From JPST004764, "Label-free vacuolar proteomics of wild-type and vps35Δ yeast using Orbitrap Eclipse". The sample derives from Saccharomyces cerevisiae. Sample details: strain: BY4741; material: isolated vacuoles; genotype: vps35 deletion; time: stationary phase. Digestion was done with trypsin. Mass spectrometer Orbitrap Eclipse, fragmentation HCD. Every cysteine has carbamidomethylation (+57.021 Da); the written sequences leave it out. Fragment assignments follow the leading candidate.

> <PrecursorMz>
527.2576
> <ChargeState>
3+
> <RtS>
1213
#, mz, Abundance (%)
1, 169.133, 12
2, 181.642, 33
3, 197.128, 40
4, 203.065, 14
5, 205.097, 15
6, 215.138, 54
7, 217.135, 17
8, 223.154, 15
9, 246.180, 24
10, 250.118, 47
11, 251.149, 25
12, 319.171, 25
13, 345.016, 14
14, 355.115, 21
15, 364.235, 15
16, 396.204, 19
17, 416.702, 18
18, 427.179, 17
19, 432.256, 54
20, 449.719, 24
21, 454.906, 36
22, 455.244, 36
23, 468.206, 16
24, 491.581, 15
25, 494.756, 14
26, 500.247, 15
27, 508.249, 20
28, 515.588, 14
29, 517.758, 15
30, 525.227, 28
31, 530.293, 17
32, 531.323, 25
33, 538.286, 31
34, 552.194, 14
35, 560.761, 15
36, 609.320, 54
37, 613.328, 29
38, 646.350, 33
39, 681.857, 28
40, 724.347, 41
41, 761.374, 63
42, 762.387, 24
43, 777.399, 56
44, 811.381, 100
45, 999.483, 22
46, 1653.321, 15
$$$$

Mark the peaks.
y3 (319.171) | y4 (432.256) | y5 (531.323) | y6 (646.350) | y7 (761.374) | y8 2+ (449.719) | y9 (999.483) | y9 2+ (500.247) | y11 2+ (613.328) | y12 2+ (681.857) | y12 3+ (454.906) | y13 3+ (508.249) | b3 (355.115) | b4 (468.206) | b9 2+ (525.227) | internal-HLL (364.235) | y12 3+ iso1 (455.244)

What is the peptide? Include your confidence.
GCHLLTHDDVIGSR
ID confidence: 0.99
Likely also present: EISDAYEVK, 2+, precursor 527.26. Ions: y2 (246.180) | y4 (538.286) | y5 (609.320) | y6 (724.347) | y7 (811.381)